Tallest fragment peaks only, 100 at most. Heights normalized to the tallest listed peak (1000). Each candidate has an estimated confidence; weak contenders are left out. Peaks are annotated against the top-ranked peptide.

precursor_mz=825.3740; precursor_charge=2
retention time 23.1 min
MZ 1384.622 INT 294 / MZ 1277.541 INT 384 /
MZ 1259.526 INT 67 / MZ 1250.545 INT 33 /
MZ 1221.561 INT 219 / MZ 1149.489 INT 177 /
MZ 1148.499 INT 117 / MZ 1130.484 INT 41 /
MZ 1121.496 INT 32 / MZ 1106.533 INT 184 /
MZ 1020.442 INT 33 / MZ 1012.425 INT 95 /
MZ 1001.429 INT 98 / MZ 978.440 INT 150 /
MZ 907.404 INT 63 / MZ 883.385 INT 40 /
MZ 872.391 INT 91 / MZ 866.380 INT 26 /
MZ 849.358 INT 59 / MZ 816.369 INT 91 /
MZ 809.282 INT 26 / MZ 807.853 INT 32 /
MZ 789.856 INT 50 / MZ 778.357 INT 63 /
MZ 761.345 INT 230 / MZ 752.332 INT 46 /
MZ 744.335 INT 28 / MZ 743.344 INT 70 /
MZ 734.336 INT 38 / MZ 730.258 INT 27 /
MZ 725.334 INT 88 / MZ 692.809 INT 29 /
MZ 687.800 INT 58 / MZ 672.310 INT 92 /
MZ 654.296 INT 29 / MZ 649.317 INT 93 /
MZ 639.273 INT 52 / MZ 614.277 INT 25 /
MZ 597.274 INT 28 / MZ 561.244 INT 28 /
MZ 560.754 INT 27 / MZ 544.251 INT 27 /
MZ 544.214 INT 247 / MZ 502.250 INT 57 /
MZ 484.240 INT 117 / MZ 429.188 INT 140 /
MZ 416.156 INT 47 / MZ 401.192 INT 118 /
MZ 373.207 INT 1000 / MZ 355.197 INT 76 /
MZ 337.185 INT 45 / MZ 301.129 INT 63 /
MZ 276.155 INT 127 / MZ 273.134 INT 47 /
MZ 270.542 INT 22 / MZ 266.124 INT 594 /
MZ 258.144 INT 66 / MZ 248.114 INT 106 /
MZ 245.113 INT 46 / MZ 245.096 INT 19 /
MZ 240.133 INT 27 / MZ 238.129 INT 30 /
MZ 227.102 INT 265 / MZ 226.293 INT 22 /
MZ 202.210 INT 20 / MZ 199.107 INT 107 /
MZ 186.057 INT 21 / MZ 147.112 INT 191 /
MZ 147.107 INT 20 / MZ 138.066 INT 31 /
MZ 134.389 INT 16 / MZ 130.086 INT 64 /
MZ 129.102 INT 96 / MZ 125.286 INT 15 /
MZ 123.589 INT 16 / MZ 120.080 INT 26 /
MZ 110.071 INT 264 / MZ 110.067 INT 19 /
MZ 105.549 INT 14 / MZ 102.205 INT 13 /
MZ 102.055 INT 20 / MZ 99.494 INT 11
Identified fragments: 102.055 = immonium E, 110.071 = immonium H, 120.080 = immonium F, 129.102 = y1-H2O, 130.086 = y1-NH3, 147.112 = y1, 199.107 = EP-CO internal, 227.102 = EP internal, 238.129 = a3, 248.114 = b3-H2O, 258.144 = y2-H2O, 266.124 = b3, 273.134 = HY-CO internal, 276.155 = y2, 301.129 = HY internal, 355.197 = y3-H2O, 373.207 = y3, 401.192 = a4, 416.156 = HYD internal, 429.188 = b4, 484.240 = y4-H2O, 502.250 = y4, 544.214 = b5, 544.251 = HYDK internal, 639.273 = b11++, 649.317 = y5, 654.296 = b6-H2O, 672.310 = b6, 687.800 = b12++, 692.809 = y11++, 725.334 = b7-H2O, 743.344 = b7, 761.345 = y12++, 778.357 = y6, 789.856 = y13++, 816.369 = p-H2O++, 872.391 = b8, 907.404 = y7, 978.440 = y8, 1001.429 = b9, 1106.533 = y9, 1130.484 = b10-H2O, 1148.499 = b10, 1221.561 = y10, 1259.526 = b11-H2O, 1277.541 = b11, 1384.622 = y11
Candidate: AGHYDKAEEFEPEK
Confidence: confident, 99%
Formula: C73H104N18O26; Mass error: -2.1 ppm; Neutral mass: 1648.733 Da; Residues whose order the peaks leave open: none

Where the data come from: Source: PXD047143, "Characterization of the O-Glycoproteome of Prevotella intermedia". Organism: Prevotella intermedia ATCC 25611 = DSM 20706. The digesting enzyme was trypsin. Note that the instrument was Orbitrap Fusion Lumos.